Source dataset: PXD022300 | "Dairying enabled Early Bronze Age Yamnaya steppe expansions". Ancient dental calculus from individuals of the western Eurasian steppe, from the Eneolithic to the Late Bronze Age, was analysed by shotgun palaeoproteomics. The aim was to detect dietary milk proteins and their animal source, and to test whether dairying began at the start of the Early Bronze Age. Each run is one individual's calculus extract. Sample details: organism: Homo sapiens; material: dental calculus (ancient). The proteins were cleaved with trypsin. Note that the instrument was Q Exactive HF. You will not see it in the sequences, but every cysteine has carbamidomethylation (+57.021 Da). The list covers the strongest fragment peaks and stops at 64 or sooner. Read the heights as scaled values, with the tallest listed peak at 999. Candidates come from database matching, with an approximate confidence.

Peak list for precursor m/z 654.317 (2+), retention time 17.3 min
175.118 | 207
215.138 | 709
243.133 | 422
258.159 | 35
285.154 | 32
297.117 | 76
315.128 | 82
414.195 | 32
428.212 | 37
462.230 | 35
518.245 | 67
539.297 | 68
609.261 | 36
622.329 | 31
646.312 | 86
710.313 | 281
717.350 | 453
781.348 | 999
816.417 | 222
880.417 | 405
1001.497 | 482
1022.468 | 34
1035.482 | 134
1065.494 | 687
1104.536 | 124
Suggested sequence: LEGGAVATM(+15.99)EASR
Assignment confidence: 99%
Modifications: oxidation on M9
Formula: C52H90N16O21S
Explained intensity: 90%
Cleavages seen: 7 of 12
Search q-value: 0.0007
Marked peaks: y1 = 175.118, a2 = 215.138, b2 = 243.133, int. GGAV = 285.154, int. EGGA = 315.128, b5 = 428.212, y4 = 462.230, y5 = 609.261, y6-CH4SO = 646.312, y6 = 710.313, y7-CH4SO = 717.350, y7 = 781.348, y8-CH4SO = 816.417, y8 = 880.417, y11-CH4SO = 1001.497, y11 = 1065.494